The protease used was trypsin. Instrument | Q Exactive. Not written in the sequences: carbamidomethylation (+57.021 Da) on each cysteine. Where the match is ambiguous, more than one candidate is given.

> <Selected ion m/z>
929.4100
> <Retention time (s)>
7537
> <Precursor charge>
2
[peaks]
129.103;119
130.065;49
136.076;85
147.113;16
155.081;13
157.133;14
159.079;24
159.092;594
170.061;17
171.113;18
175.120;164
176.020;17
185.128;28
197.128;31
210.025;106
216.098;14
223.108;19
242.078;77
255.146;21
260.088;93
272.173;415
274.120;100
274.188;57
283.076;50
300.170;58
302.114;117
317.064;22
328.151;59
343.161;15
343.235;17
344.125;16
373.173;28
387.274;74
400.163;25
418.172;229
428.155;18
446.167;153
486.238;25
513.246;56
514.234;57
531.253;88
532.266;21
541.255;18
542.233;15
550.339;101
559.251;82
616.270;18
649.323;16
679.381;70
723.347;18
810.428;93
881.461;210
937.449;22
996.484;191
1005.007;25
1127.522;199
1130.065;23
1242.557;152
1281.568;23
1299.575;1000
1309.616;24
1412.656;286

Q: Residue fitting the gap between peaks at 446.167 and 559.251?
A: A residue mass of 113.084, that of leucine or isoleucine (L/I), matches the observed gap of 113.084.

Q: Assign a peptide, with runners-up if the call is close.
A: GSDWLGDMDAMEYLVR, very high, 99%

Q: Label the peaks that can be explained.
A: 1299.575 (y_11); 159.092 (imm W); 1412.656 (y_12); 418.172 (a_4); 881.461 (y_7); 1127.522 (y_9); 996.484 (y_8); 175.120 (y_1); 446.167 (b_4); 1242.557 (y_10); 302.114 (DW internal); 550.339 (y_4); 274.120 (DW-CO internal); 810.428 (y_6); 260.088 (b_3); 136.076 (imm Y); 559.251 (b_5); 242.078 (b_3-H2O); 387.274 (y_3); 679.381 (y_5); 300.170 (WL internal); 274.188 (y_2); 1281.568 (y_11-H2O); 171.113 (LG internal); 616.270 (b_6); 428.155 (b_4-H2O)

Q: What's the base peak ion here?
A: The identity of the m/z 1299.575 peak is y_11: the last 11 residues (GDMDAMEYLVR), charge 1+.

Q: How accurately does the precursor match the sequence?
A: Computed m/z 929.4109, giving -1.0 ppm error.

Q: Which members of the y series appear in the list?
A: y1, y2, y3, y4, y5, y6, y7, y8, y9, y10, y11 and y12.

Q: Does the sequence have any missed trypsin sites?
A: Zero.